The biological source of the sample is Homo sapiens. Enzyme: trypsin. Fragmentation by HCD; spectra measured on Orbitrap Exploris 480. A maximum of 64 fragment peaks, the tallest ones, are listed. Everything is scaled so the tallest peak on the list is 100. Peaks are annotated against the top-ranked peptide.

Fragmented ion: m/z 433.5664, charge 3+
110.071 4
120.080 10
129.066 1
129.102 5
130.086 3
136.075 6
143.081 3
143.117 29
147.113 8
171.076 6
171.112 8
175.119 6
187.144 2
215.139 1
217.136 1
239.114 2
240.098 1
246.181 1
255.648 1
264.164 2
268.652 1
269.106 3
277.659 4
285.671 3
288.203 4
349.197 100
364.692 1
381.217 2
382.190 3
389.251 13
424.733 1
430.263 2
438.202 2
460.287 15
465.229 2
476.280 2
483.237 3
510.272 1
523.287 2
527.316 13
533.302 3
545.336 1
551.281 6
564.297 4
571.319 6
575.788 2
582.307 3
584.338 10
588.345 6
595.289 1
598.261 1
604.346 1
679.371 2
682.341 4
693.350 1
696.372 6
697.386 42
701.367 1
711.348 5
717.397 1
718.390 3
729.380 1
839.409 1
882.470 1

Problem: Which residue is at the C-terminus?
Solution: R, that is, arginine.

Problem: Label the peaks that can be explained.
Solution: y1 +R (175.119), y2 +L (288.203), y3 +T (389.251), y4 +A (460.287), y5 +Q (588.345), b3 +LMH (382.190), b4 +T (483.237), b5 +V (582.307), b6 +E (711.348), b7 +Q (839.409), y5-NH3 (571.319), y5-H2O^2 (285.671), b4-H2O (465.229), b5-H2O (564.297), a2 (217.136), imm H (110.071)

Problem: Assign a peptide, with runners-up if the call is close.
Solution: LMHTVEQATLR
P(correct): 99%

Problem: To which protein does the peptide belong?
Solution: Adhesion G protein-coupled receptor L4 (ADGRL4, Q9HBW9), residues 225 to 235.